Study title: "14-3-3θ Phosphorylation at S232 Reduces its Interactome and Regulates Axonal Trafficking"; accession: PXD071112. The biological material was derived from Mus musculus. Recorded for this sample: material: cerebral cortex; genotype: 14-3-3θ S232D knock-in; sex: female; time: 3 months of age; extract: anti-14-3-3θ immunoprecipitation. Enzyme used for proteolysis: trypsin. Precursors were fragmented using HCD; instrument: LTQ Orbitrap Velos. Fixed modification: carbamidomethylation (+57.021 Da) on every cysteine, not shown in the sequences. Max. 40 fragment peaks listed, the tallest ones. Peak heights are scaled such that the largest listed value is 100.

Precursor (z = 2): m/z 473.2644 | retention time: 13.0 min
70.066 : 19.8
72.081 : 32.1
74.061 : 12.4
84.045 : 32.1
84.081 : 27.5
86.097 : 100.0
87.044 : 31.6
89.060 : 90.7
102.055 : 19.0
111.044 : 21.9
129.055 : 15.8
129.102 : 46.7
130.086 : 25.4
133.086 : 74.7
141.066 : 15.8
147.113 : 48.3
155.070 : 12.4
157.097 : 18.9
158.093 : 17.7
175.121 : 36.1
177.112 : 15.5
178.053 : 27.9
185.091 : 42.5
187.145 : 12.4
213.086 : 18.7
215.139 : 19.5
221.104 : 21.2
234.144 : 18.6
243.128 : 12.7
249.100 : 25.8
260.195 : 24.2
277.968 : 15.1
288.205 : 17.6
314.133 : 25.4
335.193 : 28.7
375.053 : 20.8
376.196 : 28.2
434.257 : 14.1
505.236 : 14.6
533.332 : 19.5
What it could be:
1. [+26.0157]-TGEVVVTSK | 80%
Annotated peaks:
y1	147.113
y2	234.144
y3	335.193
y4	434.257
y5	533.332
b2	185.091
b3	314.133
y1-H2O	129.102
y1-NH3	130.086
a2	157.097
imm V	72.081
imm T	74.061
imm E-H2O	84.045
imm K-NH3	84.081
imm E	102.055